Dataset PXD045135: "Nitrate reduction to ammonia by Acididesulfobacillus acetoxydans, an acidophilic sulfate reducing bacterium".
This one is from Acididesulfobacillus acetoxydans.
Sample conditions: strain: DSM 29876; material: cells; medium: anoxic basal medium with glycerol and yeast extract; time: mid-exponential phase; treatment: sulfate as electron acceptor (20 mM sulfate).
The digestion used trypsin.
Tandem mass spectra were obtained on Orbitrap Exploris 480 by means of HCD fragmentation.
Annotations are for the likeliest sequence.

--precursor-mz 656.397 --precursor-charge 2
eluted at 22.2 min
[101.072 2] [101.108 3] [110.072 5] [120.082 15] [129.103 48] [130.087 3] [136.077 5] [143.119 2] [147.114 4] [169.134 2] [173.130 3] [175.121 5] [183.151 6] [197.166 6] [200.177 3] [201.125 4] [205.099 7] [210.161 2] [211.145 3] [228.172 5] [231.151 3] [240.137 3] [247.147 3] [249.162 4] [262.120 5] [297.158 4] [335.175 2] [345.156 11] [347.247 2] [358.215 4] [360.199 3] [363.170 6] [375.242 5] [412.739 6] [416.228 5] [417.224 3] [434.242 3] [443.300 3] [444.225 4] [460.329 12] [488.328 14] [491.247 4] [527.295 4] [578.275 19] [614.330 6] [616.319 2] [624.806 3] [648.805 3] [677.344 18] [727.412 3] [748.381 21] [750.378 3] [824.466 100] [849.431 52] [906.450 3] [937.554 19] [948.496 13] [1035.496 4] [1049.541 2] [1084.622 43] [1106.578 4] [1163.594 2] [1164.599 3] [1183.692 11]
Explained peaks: 101.108 [a1], 120.082 [immonium F], 173.130 [internal LS-28], 175.121 [y1], 200.177 [a2], 201.125 [internal LS], 210.161 [b2-18], 211.145 [b2-17], 228.172 [b2], 247.147 [internal VF], 347.247 [a3], 358.215 [b3-17], 375.242 [b3], 412.739 [y8(2+)], 460.329 [a4], 488.328 [b4], 527.295 [y5], 614.330 [y6], 727.412 [y7], 824.466 [y8], 937.554 [y9], 1084.622 [y10], 1183.692 [y11]
Peptide: KVFLPLSGPTPR
Certainty: almost certain, 99%
Alternative assignments: none
Mods: none; Intensity explained: 48%; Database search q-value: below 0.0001; Protein: Ferredoxin (DEACI_1551, A0A8S0W3F2)
Likely also present: FGGTVTAVSMGGAR [z=2] - 205.099 [b2], 262.120 [b3], 360.199 [y4], 363.170 [b4], 578.275 [y6], 677.344 [y7], 748.381 [y8], 849.431 [y9], 948.496 [y10], 1106.578 [y12], 1163.594 [y13]